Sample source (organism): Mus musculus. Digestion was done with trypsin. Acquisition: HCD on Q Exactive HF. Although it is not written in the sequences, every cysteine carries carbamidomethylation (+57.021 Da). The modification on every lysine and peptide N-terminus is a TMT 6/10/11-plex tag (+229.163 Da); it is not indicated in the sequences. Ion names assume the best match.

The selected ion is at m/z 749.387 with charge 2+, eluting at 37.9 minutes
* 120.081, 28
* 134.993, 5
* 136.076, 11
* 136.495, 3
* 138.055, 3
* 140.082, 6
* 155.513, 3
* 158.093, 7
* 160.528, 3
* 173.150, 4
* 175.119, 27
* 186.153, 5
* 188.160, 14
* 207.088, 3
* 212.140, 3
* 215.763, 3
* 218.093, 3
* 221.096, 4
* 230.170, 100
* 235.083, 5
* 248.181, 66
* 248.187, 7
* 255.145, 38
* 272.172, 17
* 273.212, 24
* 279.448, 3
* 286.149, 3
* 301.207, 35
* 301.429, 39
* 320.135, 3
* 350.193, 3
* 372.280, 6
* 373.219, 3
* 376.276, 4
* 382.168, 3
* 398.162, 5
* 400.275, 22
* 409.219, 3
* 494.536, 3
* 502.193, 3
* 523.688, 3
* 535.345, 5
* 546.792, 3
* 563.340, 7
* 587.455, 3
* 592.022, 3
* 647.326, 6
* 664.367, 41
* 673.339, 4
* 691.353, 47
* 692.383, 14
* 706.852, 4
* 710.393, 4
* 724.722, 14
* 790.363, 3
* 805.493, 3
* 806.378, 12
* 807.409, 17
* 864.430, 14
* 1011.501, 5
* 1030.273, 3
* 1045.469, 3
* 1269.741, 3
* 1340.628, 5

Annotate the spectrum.
120.081 = F immonium, 136.076 = Y immonium, 158.093 = y1-NH3, 175.119 = y1, 230.170 = intact tag, 255.145 = y2-NH3, 272.172 = y2, 273.212 = a1, 301.207 = b1, 372.280 = a2, 373.219 = y3, 400.275 = b2, 535.345 = a3, 563.340 = b3, 673.339 = y6-H2O, 691.353 = y6, 692.383 = b4, 806.378 = y7, 807.409 = b5, 864.430 = b6, 1011.501 = b7

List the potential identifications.
AVYEN[+0.9840]GFNTPR
Est. probability: 0.99

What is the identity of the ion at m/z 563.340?
The ion b3 accounts for m/z 563.340: the first 3 residues (AVY), charge 1+.

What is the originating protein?
Peroxidasin homolog (Pxdn, Q3UQ28), residues 766 to 776.